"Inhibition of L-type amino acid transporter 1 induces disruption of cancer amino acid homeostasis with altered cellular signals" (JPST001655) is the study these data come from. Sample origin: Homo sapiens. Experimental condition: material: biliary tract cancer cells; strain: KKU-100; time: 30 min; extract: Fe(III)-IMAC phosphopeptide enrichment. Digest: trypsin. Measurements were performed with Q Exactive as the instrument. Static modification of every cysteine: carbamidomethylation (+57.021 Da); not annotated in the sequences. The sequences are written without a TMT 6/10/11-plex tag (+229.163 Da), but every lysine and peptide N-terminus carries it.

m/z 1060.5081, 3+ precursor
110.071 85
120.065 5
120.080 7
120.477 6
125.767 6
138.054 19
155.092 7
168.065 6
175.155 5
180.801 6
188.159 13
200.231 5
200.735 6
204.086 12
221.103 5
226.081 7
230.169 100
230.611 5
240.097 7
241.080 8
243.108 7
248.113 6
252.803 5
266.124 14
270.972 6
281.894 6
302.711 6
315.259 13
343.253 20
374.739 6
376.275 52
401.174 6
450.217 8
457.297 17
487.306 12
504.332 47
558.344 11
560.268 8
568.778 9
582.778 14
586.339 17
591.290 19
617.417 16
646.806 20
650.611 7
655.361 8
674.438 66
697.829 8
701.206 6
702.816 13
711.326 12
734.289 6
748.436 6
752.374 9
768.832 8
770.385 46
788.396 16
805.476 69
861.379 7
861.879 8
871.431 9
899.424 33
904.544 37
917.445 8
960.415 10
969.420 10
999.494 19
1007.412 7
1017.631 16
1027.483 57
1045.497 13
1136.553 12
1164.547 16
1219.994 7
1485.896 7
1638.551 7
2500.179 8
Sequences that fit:
1. LNES[+79.9663]DEQHQENEGTNQLVMGIQK	99%
Molecular formula: C123[13C]8H214N35[15N]2O50PS
Monoisotopic mass: 3178.5008 Da
Matched intensity: 67%
Bonds covered: 10 of 22
Measured neutral mass: 3178.502 Da
Order not fixed by the main ion series: S4-Q16
Peak annotations: 376.275 is y1 | 504.332 is y2 | 617.417 is y3 | 674.438 is y4 | 805.476 is y5 | 904.544 is y6 | 1017.631 is y7 | 343.253 is b1 | 457.297 is b2 | 586.339 is b3 | 487.306 is y2-NH3 | 655.361 is b4-H3PO4 | 770.385 is b5-H3PO4 | 899.424 is b6-H3PO4 | 1027.483 is b7-H3PO4 | 1164.547 is b8-H3PO4 | 582.778 is b8-H3PO4²⁺ | 646.806 is b9-H3PO4²⁺ | 711.326 is b10-H3PO4²⁺ | 861.379 is b13-H3PO4²⁺ | 315.259 is a1 | 558.344 is a3 | 243.108 is internal NQ | 266.124 is internal QH | 401.174 is internal GTNQ | 110.071 is imm. H | 230.169 is whole tag | 861.879 is b13-H3PO4²⁺ isotope